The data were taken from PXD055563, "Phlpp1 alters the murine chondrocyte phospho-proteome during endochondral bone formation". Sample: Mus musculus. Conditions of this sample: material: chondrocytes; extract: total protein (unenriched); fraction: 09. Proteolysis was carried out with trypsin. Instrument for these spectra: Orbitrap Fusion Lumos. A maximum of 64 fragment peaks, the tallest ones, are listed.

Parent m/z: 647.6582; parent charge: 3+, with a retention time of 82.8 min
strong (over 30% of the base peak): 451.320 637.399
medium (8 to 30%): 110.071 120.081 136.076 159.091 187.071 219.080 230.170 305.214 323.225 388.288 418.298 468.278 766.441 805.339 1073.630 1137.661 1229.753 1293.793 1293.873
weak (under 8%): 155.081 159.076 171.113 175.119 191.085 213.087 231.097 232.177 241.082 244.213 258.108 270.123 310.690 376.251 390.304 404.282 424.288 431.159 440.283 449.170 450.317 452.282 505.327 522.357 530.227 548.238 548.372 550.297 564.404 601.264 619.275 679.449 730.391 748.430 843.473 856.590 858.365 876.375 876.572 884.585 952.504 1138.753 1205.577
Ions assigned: 451.32 = y1; 637.40 = y2; 305.21 = whole tag; 159.09 = imm W; 187.07 = internal-AD; 805.34 = b8; 219.08 = b2; 766.44 = y3; 619.28 = b6; 548.24 = b5; 952.50 = y5; 310.69 = y2-NH3²⁺; 876.38 = b9; 159.08 = internal-AD-CO; 213.09 = internal-TE-H2O; 258.11 = internal-AAD; 449.17 = b4; 748.43 = y3-H2O; 601.26 = b6-H2O; 431.16 = b4-H2O; 530.23 = b5-H2O; 231.10 = internal-TE; 155.08 = b2-CH4SO; 191.09 = a2; 858.37 = b9-H2O; 171.11 = internal-VA
Top candidate: M[+15.9949]ATEVAADALGEEWK[+304.2071]
Conf.: confident
Precursor mass error: +0.3 ppm
Share of listed intensity explained: 51%
Protein: Small ribosomal subunit protein eS6 (Rps6, P62754)
Observed mass: 1939.953 Da
Order not fixed by the main ion series: M1-A2, T3-E4, A7-D8, G11-E12